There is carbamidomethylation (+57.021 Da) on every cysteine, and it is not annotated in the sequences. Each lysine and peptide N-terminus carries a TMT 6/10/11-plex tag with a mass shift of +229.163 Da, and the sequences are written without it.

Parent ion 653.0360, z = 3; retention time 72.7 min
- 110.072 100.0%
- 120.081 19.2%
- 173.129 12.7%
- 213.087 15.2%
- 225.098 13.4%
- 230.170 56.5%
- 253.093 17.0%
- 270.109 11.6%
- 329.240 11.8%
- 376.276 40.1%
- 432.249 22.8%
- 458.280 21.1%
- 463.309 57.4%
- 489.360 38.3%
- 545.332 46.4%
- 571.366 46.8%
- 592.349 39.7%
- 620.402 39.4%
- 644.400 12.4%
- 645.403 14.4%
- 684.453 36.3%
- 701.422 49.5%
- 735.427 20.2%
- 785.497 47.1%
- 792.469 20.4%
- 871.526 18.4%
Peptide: MALVGLGVDHDMLK
Estimated confidence: 0.99
Calculated monoisotopic mass: 1956.0942 Da | Intensity explained: 57% | Bonds covered: 9 of 13 | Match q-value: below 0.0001 | Precursor neutral mass: 1956.086 Da | Order not shown by the fragments: M1-A2, L6-G7, V8-H10
Interpreted peaks: 110.072 [immonium H], 230.170 [whole tag], 701.422 [b5], 545.332 [b3], 376.276 [y1], 620.402 [y3], 489.360 [y2], 432.249 [b2], 735.427 [y4], 871.526 [b7], 253.093 [internal DH], 225.098 [internal DH-CO], 644.400 [b4]

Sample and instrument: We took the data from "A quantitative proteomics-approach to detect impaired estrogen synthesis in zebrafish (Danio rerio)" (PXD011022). The sample comes from Danio rerio. Sample details: material: testis; time: 21 days exposure. Protease for the digest: trypsin. Analysis was carried out on Q Exactive.